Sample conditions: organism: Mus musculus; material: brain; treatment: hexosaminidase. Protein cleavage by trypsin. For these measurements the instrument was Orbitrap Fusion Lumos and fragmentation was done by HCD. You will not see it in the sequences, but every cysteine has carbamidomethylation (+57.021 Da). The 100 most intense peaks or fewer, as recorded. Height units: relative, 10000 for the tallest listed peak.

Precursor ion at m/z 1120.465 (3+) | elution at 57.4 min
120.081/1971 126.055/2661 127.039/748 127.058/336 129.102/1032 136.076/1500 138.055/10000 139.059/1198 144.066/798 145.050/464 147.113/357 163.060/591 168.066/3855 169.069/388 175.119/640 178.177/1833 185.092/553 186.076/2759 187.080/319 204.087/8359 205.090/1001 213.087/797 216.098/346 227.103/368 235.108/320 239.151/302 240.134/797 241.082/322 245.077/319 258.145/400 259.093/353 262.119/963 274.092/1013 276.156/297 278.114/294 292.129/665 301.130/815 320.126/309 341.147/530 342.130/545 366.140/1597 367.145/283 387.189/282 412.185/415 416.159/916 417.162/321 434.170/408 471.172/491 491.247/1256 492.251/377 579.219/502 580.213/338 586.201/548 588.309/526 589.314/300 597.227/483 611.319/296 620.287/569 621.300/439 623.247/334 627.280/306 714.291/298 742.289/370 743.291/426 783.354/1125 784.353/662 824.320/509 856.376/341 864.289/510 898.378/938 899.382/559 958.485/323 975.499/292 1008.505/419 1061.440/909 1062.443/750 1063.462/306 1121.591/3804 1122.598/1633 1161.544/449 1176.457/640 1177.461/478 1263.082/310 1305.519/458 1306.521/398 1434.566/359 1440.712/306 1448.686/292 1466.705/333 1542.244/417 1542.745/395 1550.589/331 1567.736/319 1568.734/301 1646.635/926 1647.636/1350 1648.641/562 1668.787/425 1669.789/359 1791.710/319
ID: GDFNYAYQKPENAAGSPDEEDYDYESQEK, almost certain, 99%
Mods: none
Molecular formula: C145H199N35O58
Bond coverage: 14 of 28
Protein: Microtubule-associated protein 1B (Map1b, P14873)
Location: 1862-1890
Organism: Mus musculus
Observed mass: 3358.373 Da
Stretches of unproven order: G1-F3, A6-S16, P17-D18, S26-Q27
Explained peaks: 120.081: F immonium | 129.102: y1-18 | 136.076: Y immonium | 147.113: y1 | 216.098: int AGS | 258.145: y2-18 | 276.156: y2 | 292.129: a3 | 320.126: b3 | 341.147: int PEN | 342.130: int PDE | 387.189: y3-17 | 412.185: int PENA | 416.159: b4-18 | 417.162: b4-18 iso1 | 434.170: b4 | 471.172: int PDEE | 491.247: y4 | 492.251: y4 iso1 | 579.219: b5-18 | 580.213: b5-17 | 586.201: int PDEED | 597.227: b5 | 620.287: y5 | 783.354: y6 | 784.353: y6 iso1 | 898.378: y7 | 899.382: y7 iso1 | 1061.440: y8 | 1062.443: y8 iso1 | 1176.457: y9 | 1177.461: y9 iso1 | 1305.519: y10 | 1306.521: y10 iso1 | 1434.566: y11 | 1646.635: y13 | 1647.636: y13 iso1 | 1648.641: y13 iso2